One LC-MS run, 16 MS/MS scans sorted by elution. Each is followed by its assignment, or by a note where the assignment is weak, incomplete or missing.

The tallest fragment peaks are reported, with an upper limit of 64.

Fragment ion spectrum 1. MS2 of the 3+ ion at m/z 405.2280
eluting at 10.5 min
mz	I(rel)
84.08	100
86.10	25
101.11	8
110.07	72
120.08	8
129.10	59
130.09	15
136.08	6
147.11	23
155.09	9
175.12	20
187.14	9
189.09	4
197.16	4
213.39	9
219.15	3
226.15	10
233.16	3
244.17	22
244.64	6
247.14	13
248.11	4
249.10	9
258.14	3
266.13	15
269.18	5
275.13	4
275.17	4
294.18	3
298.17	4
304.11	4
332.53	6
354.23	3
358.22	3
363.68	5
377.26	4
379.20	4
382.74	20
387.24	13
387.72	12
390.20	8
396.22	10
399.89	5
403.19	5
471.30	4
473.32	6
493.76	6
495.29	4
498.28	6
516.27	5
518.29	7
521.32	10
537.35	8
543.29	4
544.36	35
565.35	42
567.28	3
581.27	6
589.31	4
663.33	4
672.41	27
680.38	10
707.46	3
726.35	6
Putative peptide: KVFIHQANEK, probability 80%
Precursor neutral mass: 1212.662 Da
Fragment ions: 84.08: Imm-K-17, 86.10: Imm-L/I, 101.11: a1, 110.07: Imm-H, 120.08: Imm-F, 129.10: y1-18, 130.09: y1-17, 147.11: y1, 258.14: y2-18, 363.68: y6^2, 390.20: y3, 471.30: b4-17, 493.76: y8^2, 543.29: y9^2, 726.35: y6

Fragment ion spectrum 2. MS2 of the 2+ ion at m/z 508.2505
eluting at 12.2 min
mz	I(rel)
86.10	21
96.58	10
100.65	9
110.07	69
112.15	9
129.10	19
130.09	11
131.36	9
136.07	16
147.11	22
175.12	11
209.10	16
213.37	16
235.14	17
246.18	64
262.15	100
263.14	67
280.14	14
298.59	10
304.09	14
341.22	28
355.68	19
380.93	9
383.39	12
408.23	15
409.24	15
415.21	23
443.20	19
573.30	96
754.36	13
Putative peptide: YAAHPVDSR, probability 65%
Precursor neutral mass: 1014.486 Da
Fragment ions: 110.07: Imm-H, 136.07: Imm-Y, 175.12: y1, 209.10: internal AH, 262.15: y2, 280.14: internal AAH, 355.68: y6^2, 415.21: a4, 443.20: b4, 573.30: y5, 754.36: b7

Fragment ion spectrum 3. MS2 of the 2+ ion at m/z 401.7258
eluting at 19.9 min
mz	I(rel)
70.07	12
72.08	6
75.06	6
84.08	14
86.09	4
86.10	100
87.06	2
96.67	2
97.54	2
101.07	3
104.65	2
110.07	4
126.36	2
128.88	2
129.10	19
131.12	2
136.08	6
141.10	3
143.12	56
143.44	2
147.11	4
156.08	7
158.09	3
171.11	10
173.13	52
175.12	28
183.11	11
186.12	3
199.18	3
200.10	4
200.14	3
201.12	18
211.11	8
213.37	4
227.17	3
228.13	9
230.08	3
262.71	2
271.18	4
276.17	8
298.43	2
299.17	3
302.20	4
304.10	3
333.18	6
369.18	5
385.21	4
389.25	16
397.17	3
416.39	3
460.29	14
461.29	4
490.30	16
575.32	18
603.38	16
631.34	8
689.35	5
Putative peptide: LNDAITR, probability 98%
Modified residues: none | Calculated mass: 801.4345 Da | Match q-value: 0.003 | Precursor neutral mass: 801.437 Da | Stretches of unproven order: none
Fragment ions: 86.10: Imm-L/I, 87.06: Imm-N, 158.09: y1-17, 175.12: y1, 200.14: a2, 211.11: b2-17, 228.13: b2, 276.17: y2, 389.25: y3, 397.17: b4-17, 460.29: y4, 575.32: y5, 689.35: y6

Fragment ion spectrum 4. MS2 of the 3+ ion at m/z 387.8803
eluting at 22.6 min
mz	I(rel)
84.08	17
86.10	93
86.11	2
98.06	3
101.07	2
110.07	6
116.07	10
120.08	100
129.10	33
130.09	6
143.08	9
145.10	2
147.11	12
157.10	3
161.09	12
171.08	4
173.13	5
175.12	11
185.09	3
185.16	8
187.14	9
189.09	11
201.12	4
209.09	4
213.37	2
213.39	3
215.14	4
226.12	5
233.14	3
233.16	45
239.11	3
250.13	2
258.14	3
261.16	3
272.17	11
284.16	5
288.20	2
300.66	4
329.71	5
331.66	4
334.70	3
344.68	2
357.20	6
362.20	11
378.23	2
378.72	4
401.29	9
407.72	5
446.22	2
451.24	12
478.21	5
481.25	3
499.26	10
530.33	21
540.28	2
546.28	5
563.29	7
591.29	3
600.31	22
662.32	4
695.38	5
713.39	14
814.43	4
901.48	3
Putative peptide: no reliable match
Precursor neutral mass: 1160.619 Da

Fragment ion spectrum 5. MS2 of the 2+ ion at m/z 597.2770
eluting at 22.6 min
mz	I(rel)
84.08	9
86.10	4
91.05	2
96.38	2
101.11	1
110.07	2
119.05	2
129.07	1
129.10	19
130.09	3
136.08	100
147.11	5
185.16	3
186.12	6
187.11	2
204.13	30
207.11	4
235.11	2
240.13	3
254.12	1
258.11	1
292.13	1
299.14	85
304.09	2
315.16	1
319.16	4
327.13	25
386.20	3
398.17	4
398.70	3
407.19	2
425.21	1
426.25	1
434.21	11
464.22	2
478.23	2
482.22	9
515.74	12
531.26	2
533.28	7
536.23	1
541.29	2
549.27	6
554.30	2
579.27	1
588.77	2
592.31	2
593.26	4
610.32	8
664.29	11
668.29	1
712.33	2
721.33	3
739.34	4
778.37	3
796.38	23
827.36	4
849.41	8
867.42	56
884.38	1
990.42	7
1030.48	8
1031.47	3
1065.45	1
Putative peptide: none found
Precursor neutral mass: 1192.539 Da

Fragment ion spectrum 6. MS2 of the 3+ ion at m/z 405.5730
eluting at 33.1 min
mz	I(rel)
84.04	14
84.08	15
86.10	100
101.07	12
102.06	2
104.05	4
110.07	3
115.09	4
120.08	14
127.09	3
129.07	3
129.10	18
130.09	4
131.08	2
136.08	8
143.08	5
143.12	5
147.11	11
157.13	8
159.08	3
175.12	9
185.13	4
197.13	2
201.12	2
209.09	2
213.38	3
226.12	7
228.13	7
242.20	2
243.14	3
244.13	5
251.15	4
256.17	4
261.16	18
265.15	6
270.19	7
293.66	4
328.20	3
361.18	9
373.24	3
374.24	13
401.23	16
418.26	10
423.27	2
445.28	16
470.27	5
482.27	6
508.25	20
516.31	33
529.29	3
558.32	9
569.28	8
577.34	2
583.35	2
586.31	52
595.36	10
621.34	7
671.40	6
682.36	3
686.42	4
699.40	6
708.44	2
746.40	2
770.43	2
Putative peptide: no confident match
Precursor neutral mass: 1213.697 Da

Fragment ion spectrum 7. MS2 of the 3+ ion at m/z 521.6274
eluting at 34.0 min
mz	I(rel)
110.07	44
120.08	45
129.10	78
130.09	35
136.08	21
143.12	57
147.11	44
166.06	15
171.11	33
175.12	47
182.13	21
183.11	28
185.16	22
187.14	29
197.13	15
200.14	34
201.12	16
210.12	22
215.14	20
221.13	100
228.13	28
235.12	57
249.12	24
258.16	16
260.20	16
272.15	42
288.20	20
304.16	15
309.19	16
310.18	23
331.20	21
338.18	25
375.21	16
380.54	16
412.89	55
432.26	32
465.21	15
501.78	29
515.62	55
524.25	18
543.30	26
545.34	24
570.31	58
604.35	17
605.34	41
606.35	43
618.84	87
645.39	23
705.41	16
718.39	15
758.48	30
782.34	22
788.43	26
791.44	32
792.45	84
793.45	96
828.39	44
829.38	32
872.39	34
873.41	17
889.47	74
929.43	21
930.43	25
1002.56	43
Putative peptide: no peptide assigned
Precursor neutral mass: 1561.860 Da

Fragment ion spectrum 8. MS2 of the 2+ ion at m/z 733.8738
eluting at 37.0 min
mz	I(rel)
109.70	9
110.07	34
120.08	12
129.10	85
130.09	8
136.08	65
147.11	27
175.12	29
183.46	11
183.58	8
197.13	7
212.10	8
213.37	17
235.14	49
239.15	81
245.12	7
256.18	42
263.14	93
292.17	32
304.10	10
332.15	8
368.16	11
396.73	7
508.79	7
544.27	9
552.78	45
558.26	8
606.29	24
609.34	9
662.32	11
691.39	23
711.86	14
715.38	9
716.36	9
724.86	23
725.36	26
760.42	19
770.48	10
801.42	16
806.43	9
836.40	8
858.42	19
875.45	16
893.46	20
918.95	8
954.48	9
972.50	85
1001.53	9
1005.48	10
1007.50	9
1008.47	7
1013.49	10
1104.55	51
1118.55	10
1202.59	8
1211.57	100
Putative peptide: VRPTSGMEFISSR, probability 90%
Modified residues: none | Calculated mass: 1465.7347 Da | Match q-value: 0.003 | Precursor neutral mass: 1465.733 Da | Stretches of unproven order: V1-R2, P3-E8
Fragment ions: 120.08: Imm-F, 175.12: y1, 239.15: b2-17, 245.12: y2-17, 256.18: b2, 332.15: y3-17, 606.29: y11^2, 609.34: y5, 724.86: parent-18^2, 725.36: parent-17^2, 858.42: b8, 1005.48: b9, 1118.55: b10, 1211.57: y11

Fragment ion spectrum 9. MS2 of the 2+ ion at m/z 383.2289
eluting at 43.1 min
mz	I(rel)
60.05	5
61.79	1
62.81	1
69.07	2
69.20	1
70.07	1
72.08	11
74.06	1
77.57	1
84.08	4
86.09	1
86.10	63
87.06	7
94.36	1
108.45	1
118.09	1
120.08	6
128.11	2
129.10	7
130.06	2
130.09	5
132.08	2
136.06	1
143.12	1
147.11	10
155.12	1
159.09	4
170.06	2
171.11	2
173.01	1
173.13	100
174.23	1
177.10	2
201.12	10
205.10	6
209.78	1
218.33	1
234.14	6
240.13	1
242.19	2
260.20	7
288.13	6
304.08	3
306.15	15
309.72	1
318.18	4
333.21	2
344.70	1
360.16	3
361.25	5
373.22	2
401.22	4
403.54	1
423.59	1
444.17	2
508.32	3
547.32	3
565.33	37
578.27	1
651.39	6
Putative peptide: SLGFTLK, probability 85%
Modified residues: none | Calculated mass: 764.4432 Da | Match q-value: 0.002 | Precursor neutral mass: 764.443 Da | Stretches of unproven order: S1-L2
Fragment ions: 60.05: a1, 74.06: Imm-T, 84.08: Imm-K-17, 86.10: Imm-L/I, 120.08: Imm-F, 129.10: y1-18, 130.09: y1-17, 143.12: internal LG-28, 147.11: y1, 171.11: internal LG, 173.13: a2, 177.10: internal GF-28, 201.12: b2, 205.10: internal GF, 240.13: b3-18, 242.19: y2-18, 260.20: y2, 288.13: internal GFT-18, 306.15: internal GFT, 318.18: internal LGF, 361.25: y3, 508.32: y4, 547.32: y5-18, 565.33: y5

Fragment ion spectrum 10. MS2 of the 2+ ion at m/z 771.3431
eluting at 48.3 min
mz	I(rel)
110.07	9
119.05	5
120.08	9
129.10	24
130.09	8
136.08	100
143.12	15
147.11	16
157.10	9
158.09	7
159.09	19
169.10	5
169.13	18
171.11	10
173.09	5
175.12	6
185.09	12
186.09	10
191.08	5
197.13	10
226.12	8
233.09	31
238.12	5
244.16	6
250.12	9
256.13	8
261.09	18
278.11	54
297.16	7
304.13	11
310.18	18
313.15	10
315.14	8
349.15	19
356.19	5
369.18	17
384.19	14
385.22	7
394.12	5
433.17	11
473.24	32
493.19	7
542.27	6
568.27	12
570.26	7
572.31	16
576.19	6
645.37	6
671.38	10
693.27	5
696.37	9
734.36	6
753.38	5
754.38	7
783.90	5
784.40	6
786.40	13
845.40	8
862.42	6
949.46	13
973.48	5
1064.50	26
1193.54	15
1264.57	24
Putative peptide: YNAEDYDVVYYK, probability 99%
Modified residues: none | Calculated mass: 1540.6722 Da | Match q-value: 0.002 | Precursor neutral mass: 1540.672 Da | Stretches of unproven order: Y1-N2
Fragment ions: 129.10: y1-18, 130.09: y1-17, 136.08: Imm-Y, 147.11: y1, 158.09: internal NA-28, 186.09: internal NA, 250.12: a2, 261.09: b2-17, 278.11: b2, 310.18: y2, 349.15: b3, 394.12: internal DYD, 473.24: y3, 493.19: internal DYDV, 572.31: y4, 576.19: b5-17, 671.38: y5, 786.40: y6, 949.46: y7, 1064.50: y8, 1193.54: y9, 1264.57: y10

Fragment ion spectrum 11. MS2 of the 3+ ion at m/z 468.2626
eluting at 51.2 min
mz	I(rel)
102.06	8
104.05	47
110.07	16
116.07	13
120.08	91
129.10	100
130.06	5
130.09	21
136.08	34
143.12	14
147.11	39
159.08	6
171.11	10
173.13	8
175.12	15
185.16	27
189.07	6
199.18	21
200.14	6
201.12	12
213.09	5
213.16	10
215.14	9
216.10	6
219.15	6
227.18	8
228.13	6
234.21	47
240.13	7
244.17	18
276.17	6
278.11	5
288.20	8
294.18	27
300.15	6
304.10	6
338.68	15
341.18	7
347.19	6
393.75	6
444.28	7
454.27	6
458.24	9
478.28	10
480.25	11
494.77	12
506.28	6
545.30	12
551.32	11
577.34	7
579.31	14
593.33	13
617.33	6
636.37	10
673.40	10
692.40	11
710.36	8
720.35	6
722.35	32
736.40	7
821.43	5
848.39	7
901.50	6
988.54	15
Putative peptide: MGIIEDLKSQLR, probability 85%
Modified residues: none | Calculated mass: 1401.7650 Da | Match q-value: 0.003 | Precursor neutral mass: 1401.766 Da | Stretches of unproven order: E5-Q10
Fragment ions: 102.06: Imm-E, 104.05: Imm-M, 175.12: y1, 189.07: b2, 288.20: y2, 494.77: y8^2, 551.32: y9^2, 636.37: y11^2, 988.54: y8

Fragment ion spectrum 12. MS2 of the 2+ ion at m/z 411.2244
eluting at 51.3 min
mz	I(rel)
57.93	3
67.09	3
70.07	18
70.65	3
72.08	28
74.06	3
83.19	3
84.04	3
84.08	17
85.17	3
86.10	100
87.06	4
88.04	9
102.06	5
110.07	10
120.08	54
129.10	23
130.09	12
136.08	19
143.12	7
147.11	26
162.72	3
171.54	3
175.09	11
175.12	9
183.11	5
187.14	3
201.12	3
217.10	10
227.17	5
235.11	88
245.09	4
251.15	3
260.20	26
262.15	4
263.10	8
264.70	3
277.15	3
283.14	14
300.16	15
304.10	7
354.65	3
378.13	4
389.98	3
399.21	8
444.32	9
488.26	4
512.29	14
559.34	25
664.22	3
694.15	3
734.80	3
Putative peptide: DFDAIIK, probability 30%
Precursor neutral mass: 820.434 Da
Fragment ions: 84.08: Imm-K-17, 86.10: Imm-L/I, 88.04: a1, 120.08: Imm-F, 129.10: y1-18, 130.09: y1-17, 147.11: y1, 227.17: internal II, 235.11: a2, 245.09: b2-18, 260.20: y2, 263.10: b2, 300.16: internal DAI, 378.13: b3, 444.32: y4, 559.34: y5

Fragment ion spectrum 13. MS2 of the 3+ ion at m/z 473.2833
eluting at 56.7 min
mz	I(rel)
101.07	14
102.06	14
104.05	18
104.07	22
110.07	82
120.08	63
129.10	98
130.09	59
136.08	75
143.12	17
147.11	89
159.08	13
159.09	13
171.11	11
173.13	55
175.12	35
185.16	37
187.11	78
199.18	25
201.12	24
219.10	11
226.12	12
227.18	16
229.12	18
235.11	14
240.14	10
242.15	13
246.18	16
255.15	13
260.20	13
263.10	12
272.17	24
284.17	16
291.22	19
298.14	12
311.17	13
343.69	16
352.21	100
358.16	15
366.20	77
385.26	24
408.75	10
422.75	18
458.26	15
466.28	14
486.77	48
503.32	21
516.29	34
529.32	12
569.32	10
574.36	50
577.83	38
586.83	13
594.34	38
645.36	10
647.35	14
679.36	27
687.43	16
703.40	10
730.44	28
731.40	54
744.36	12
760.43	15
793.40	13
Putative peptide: QKTIPYLSNLLK, probability 30%
Precursor neutral mass: 1416.828 Da
Fragment ions: 101.07: a1, 120.08: b2-18^2, 129.10: y1-18, 130.09: y1-17, 136.08: Imm-Y, 147.11: y1, 240.14: b2-17, 260.20: y2, 366.20: b6^2, 422.75: b7^2, 574.36: y5, 687.43: y6, 703.40: a6, 731.40: b6

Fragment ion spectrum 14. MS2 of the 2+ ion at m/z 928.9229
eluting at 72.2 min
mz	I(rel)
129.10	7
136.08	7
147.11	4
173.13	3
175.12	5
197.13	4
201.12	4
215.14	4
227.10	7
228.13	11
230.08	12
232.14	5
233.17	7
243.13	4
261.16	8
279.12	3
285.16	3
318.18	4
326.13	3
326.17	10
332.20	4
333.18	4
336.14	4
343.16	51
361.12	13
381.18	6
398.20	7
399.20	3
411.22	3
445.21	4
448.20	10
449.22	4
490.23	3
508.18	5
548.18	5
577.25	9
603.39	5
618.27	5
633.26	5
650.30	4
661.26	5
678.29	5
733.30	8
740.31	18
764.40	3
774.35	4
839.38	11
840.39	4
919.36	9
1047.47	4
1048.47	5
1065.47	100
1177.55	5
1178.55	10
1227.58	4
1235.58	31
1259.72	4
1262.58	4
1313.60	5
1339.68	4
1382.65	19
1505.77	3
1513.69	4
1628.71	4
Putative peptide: unassigned
Precursor neutral mass: 1855.831 Da
Several fragments fit a peptide of similar m/z: INDMFGLPEVYEDADK (2+, m/z 928.42): 147.11: y1, 228.13: b2, 333.18: y3, 343.16: b3, 448.20: y4, 577.25: y5, 678.29: b6, 740.31: y6, 839.38: y7, 1065.47: y9, 1235.58: y11, 1382.65: y12, 1513.69: y13, 1628.71: y14

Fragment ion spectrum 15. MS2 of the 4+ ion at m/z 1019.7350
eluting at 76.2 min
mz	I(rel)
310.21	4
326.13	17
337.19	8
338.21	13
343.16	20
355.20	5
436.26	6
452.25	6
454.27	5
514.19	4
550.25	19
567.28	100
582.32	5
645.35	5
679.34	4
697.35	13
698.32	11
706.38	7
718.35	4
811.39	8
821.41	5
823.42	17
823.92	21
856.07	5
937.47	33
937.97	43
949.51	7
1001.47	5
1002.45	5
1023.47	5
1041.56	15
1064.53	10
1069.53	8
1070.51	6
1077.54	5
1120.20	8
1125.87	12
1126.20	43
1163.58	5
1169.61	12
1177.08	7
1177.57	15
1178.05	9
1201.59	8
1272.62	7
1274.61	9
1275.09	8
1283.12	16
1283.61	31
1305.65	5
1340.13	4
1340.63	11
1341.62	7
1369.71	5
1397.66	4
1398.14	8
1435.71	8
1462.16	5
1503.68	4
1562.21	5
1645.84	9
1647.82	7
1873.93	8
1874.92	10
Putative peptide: QILNDTP(ox)GVTVQDNPDTNTYPMPIYAHDKDEVFVGR, probability 90%
Modified residues: oxidation on P7 | Calculated mass: 4074.9269 Da | Precursor neutral mass: 4074.911 Da | Stretches of unproven order: Q1-Q12, P15-D16, T17-N18, T19-Y20, P21-M22, P23-I24, E31-R36
Fragment ions: 338.21: b3-17, 343.16: internal LND, 452.25: b4-17, 567.28: b5-17, 706.38: y6, 718.35: y12^2, 821.41: y7, 823.42: y14^2, 823.92: y14^2 13C, 937.47: y16^2, 937.97: y16^2 13C, 949.51: y8, 1064.53: y9, 1069.53: y18^2, 1177.08: y20^2, 1177.57: y20^2 13C, 1201.59: y10, 1272.62: y11, 1274.61: y22-17^2, 1283.12: y22^2, 1283.61: y22^2 13C, 1340.13: y23^2, 1340.63: y23^2 13C, 1397.66: y24^2, 1435.71: y12, 1645.84: y14, 1873.93: y16, 1874.92: y16 13C

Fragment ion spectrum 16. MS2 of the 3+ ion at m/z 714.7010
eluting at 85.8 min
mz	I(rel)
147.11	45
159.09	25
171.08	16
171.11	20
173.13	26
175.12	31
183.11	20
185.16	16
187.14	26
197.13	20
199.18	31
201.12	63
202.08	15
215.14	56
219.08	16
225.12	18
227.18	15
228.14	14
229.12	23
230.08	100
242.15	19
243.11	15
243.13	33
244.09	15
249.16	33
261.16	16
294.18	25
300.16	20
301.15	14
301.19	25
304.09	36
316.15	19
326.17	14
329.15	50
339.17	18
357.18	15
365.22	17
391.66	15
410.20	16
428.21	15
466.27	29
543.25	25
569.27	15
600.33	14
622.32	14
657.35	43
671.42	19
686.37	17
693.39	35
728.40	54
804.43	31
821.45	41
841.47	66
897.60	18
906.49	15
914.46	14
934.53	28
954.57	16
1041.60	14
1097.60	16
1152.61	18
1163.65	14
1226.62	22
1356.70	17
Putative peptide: ELNAELDTNTSILADLQGPK, probability 99%
Modified residues: none | Calculated mass: 2141.0852 Da | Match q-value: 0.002 | Precursor neutral mass: 2141.081 Da | Stretches of unproven order: E1-L2, E5-T10, D15-Q17, G18-P19
Fragment ions: 147.11: y1, 215.14: a2, 225.12: b2-18, 243.13: b2, 300.16: internal LAD, 301.19: y3, 339.17: b3-18, 357.18: b3, 410.20: b4-18, 428.21: b4, 657.35: y6, 728.40: y7, 841.47: y8, 954.57: y9, 1041.60: y10

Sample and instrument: In terms of species, the sample is from Maribacter sp. MAR_2009_72. Conditions of this sample: strain: MAR_2009_72 (DSM 29384); material: cells; medium: HaHa_100V with 0.3 g/L casamino acids; treatment: galactose; dose: 2 g/L; time: harvest at OD600 0.25. Digestion enzyme: trypsin. Spectra from Q Exactive HF, fragmentation method HCD.